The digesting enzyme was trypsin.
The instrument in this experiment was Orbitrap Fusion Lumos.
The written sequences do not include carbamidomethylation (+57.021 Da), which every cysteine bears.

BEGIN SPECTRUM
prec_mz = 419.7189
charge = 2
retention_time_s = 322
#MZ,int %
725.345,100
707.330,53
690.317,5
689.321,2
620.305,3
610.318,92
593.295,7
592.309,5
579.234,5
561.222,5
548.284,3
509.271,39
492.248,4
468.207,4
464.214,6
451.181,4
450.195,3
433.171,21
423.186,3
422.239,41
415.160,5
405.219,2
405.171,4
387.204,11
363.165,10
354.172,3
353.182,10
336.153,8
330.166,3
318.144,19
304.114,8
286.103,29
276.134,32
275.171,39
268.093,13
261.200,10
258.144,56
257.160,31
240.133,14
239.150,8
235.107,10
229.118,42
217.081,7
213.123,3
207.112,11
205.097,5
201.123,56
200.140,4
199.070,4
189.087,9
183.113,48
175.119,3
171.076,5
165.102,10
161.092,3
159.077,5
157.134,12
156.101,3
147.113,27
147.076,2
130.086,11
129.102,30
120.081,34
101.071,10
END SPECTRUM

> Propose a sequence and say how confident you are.
LDTSFQK
Estimated probability: 99%

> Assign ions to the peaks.
101.071 immonium Q
120.081 immonium F
129.102 y1-H2O
130.086 y1-NH3
147.113 y1
161.092 internal-TS-CO
171.076 internal-TS-H2O
189.087 internal-TS
199.070 internal-DT-H2O
201.123 a2
207.112 internal-SF-CO
217.081 internal-DT
229.118 b2
235.107 internal-SF
257.160 y2-H2O
258.144 y2-NH3
275.171 y2
276.134 internal-FQ
286.103 internal-DTS-H2O
304.114 internal-DTS
318.144 internal-TSF-H2O
330.166 b3
336.153 internal-TSF
354.172 y6-H2O++
363.165 internal-SFQ
422.239 y3
451.181 internal-DTSF
464.214 internal-TSFQ
492.248 y4-NH3
509.271 y4
592.309 y5-H2O
593.295 y5-NH3
610.318 y5
707.330 y6-H2O
725.345 y6

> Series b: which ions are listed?
b2 and b3.